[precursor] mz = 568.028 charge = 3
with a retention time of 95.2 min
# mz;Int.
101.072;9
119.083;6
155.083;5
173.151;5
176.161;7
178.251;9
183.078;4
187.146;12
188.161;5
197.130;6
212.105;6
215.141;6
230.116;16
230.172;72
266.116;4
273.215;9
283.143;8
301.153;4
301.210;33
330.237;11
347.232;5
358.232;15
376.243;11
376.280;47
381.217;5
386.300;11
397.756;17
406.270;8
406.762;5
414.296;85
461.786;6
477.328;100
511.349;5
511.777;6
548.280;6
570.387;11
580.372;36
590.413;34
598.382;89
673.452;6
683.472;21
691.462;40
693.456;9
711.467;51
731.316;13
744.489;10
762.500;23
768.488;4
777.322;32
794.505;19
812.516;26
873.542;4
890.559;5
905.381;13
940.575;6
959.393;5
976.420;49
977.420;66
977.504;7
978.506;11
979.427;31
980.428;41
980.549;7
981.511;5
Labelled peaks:
y1 376.280
y2 477.328
y3 590.413
y4 691.462
y5 762.500
y6 890.559
b1 301.210
b2 414.296
b3 511.349
b4 598.382
b5 711.467
b6 812.516
b7 940.575
y4-H2O 673.452
y5-H2O 744.489
b4-H2O 580.372
b5-H2O 693.456
b6-H2O 794.505
a1 273.215
a2 386.300
a4 570.387
a5 683.472
int(LT-CO) 187.146
int(LT-H2O) 197.130
int(TQ-H2O) 212.105
int(LT) 215.141
int(TQ) 230.116
int(TQA-H2O) 283.143
int(TQA) 301.153
Q immonium 101.072
intact tag 230.172
Candidate peptides: {"[+229.1629]-ALPSLTQATLTK[+229.1629]": "high, 99%"}
Elemental formula: C71[13C]8H138N16[15N]2O22
Explained intensity: 66%
Backbone bonds with an ion: 11 of 11
Organism: Desulfitobacterium hafniense
Observed mass: 1701.062 Da
Order not shown by the fragments: none

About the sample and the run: The sample analysed here came from Desulfitobacterium hafniense DCB-2. Sample details: strain: DCB-2; material: cells; extract: OFF-Gel peptide fraction; fraction: 12. The enzyme used for digestion was trypsin. The spectra come from Orbitrap Fusion Lumos, and fragmentation was by HCD.